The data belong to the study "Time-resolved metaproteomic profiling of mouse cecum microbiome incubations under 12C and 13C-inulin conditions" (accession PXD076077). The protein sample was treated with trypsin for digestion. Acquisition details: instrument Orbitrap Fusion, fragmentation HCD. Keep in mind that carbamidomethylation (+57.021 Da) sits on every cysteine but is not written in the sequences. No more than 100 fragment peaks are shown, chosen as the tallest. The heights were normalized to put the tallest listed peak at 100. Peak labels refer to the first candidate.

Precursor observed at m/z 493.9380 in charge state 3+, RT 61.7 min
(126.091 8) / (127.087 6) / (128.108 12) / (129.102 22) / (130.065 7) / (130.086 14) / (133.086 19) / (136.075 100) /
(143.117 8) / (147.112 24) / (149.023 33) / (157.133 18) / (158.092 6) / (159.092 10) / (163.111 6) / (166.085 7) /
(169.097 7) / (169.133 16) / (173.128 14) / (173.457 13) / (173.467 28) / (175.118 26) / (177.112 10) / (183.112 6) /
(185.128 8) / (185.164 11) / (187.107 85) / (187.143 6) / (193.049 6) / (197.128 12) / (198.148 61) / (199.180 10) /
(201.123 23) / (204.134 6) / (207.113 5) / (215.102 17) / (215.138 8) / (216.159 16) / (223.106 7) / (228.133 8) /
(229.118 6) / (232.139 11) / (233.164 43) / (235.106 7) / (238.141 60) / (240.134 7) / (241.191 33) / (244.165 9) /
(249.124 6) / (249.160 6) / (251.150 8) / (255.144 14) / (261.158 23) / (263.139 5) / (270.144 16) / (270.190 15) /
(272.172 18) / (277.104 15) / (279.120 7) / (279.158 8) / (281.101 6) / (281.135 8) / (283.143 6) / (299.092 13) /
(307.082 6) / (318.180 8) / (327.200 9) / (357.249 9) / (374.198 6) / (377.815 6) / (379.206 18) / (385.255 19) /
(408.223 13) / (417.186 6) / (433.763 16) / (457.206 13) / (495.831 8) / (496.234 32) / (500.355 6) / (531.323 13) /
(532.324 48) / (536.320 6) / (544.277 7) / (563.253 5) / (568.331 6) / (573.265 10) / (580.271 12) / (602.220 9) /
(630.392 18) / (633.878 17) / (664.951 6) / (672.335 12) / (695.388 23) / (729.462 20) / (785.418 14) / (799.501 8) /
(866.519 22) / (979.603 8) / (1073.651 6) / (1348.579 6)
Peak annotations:
y1 175.12
y2 272.17
y3 385.26
y4 532.32
y5 695.39
b2 197.13
b5 544.28
b6 672.34
b7 785.42
y1-NH3 158.09
y2-NH3 255.14
a2 169.13
internal-PPSYQ 573.27
immonium Y 136.08
What it could be: {"VPPSYQLYFIPR": 0.99}
PTMs: none
Molecular formula: C73H106N16O17
Calculated monoisotopic mass: 1478.7922 Da
Share of listed intensity explained: 21%
Bond coverage: 8 of 11
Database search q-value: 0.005